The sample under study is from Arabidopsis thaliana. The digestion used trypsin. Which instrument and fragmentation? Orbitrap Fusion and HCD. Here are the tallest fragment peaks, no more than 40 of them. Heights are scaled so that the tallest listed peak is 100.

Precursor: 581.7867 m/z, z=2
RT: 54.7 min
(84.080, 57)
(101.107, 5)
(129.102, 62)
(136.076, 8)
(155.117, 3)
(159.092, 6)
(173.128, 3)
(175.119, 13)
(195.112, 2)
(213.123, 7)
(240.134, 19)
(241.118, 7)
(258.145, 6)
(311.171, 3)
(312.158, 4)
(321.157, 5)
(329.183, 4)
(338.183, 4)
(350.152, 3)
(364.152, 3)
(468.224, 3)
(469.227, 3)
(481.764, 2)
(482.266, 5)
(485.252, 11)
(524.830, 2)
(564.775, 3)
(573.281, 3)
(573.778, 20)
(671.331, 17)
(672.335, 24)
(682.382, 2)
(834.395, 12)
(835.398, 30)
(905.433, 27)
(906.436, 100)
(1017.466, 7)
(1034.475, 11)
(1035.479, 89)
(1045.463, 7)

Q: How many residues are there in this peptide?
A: A total of 8 residues.

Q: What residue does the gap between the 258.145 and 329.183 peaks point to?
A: Peak-to-peak difference 71.038; matches alanine (A), residue mass 71.037.

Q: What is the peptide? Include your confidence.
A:
#1 KEAYWFYR - 0.99

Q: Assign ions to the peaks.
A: 84.080 = imm K-NH3; 101.107 = a1; 136.076 = imm Y; 159.092 = imm W; 175.119 = y1; 240.134 = b2-H2O; 241.118 = b2-NH3; 258.145 = b2; 311.171 = b3-H2O; 312.158 = b3-NH3; 321.157 = y2-NH3; 329.183 = b3; 338.183 = y2; 364.152 = int(EAY); 468.224 = y3-NH3; 485.252 = y3; 573.281 = p-NH3++; 671.331 = y4; 834.395 = y5; 905.433 = y6; 1034.475 = y7